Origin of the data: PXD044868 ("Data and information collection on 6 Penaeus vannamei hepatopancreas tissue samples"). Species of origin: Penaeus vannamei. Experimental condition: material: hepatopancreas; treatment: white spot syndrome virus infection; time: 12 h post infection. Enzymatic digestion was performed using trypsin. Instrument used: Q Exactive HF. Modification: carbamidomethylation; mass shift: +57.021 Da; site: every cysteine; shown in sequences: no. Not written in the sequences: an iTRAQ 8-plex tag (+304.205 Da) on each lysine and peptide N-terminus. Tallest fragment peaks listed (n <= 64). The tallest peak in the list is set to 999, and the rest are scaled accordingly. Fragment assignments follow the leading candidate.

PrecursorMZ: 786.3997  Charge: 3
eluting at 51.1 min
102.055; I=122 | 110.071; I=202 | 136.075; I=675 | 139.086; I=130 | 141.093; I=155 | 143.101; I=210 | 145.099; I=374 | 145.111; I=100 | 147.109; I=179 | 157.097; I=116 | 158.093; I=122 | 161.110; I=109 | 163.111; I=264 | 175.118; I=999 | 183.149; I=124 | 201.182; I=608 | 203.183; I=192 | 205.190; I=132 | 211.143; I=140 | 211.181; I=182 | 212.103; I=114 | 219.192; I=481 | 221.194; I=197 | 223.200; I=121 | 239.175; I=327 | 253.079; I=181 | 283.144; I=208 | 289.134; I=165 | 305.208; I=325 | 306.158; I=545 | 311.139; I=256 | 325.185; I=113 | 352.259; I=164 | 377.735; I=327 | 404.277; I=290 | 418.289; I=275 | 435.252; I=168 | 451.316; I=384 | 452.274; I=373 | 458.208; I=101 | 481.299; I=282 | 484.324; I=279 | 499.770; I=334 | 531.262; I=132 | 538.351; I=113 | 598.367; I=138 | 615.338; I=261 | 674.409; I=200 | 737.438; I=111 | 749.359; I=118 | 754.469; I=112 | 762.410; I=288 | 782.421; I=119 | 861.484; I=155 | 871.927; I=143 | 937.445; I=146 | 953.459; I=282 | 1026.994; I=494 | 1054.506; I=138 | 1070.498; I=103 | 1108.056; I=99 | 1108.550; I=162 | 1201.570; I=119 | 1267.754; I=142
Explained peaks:
175.118,y1 +R
484.324,y4 +PIV
598.367,y5 +N
754.469,y6 +R
377.735,y6^2
435.252,y7^2 +D
499.770,y8^2 +E
871.927,y14^2
953.459,y15^2 +Y
452.274,b1 +F
615.338,b2 +Y
762.410,b3 +F
861.484,b4 +V
937.445,b12^2
158.093,y1-NH3
737.438,y6-NH3
325.185,int NPI
102.055,Imm-E
136.075,Imm-Y
Interpretation: FYFVYGYDEDRNPIVR - 0.99
Molecular formula: C104[13C]7H157N26[15N]O30 | Precursor mass error: -0.9 ppm | Organism: Penaeus vannamei